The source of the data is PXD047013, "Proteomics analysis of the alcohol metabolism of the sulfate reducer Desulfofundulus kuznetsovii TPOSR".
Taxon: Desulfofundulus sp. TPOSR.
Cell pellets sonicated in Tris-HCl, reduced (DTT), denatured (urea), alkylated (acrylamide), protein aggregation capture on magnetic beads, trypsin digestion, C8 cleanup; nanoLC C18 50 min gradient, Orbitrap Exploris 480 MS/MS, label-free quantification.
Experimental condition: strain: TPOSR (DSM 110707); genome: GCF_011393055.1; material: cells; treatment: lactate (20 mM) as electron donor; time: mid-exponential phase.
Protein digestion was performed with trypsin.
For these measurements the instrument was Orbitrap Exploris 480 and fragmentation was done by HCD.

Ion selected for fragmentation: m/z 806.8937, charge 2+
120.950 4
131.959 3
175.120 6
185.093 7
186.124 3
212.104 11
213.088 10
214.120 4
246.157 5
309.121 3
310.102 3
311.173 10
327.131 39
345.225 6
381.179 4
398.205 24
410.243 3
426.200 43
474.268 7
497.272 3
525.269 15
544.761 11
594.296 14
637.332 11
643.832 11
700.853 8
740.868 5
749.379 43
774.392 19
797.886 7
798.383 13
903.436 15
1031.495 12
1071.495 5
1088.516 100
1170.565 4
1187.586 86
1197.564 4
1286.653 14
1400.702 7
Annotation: 175.120 = y1 +R, 246.157 = y2 +A, 345.225 = y3 +V, 474.268 = y4 +E, 637.332 = y5 +Y, 774.392 = y6 +H, 903.436 = y7 +E, 1031.495 = y8 +Q, 1088.516 = y9 +G, 544.761 = y9(2+), 1187.586 = y10 +V, 594.296 = y10(2+), 1286.653 = y11 +V, 643.832 = y11(2+), 1400.702 = y12 +N, 700.853 = y12(2+), 749.379 = y13(2+) +P, 213.088 = b2 +DP, 327.131 = b3 +N, 426.200 = b4 +V, 525.269 = b5 +V, 1071.495 = y9-17, 1170.565 = y10-17, 740.868 = y13-17(2+), 309.121 = b3-18, 310.102 = b3-17, 185.093 = a2, 398.205 = a4, 497.272 = a5, 797.886 = precursor-18(2+), 798.383 = precursor-17(2+), 186.124 = int NV-28, 212.104 = int PN, 214.120 = int NV, 311.173 = int PNV, 410.243 = int PNVV
Candidate peptides:
  DPNVVGQEHYEVAR 99%
Calculated mass: 1611.7641 Da; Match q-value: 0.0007; Protein: ATP synthase subunit beta (atpD, A0A1M6HP77); Residues: 348-361; Peptide ends: one end was not made by the enzyme; Residues the ladder does not order: none